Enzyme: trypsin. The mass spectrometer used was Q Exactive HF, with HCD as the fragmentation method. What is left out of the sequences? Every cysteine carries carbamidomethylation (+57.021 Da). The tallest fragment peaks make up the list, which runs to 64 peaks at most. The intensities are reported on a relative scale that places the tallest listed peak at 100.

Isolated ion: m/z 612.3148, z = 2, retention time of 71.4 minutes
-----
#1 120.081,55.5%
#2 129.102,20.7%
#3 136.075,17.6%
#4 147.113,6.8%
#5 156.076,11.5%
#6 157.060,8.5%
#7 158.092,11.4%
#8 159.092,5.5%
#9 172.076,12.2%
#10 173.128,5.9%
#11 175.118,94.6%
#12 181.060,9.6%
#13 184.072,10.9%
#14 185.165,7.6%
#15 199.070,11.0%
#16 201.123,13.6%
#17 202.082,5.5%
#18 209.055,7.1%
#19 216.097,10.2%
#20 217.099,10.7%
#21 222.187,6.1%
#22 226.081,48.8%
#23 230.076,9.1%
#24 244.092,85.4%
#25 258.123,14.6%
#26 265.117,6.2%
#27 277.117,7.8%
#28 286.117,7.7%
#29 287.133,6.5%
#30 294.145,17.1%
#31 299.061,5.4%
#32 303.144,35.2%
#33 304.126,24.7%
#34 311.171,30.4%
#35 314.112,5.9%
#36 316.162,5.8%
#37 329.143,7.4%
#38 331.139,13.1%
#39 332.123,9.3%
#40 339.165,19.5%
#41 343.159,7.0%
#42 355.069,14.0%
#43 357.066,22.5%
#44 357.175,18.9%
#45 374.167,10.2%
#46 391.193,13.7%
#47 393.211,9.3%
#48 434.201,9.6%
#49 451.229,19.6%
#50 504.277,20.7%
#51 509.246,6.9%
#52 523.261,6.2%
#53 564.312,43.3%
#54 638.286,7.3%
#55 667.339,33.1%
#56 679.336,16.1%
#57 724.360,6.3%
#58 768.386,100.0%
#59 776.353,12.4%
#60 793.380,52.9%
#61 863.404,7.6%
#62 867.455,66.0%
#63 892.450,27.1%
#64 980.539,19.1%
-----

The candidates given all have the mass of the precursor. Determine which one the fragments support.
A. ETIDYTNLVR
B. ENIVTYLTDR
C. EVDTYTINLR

Select B (ENIVTYLTDR). In terms of matched b and y ions, the counts are 1 for A, 9 for B and 1 for C.

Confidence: 99%
Peaks accounted for:
136.08 imm(Y)
158.09 y1-NH3
173.13 internal VT-CO
175.12 y1
201.12 internal VT
216.10 a2
226.08 b2-H2O
244.09 b2
265.12 internal TY
339.17 b3-H2O
357.18 b3
374.17 y3-NH3
391.19 y3
504.28 y4
667.34 y5
768.39 y6
867.46 y7
980.54 y8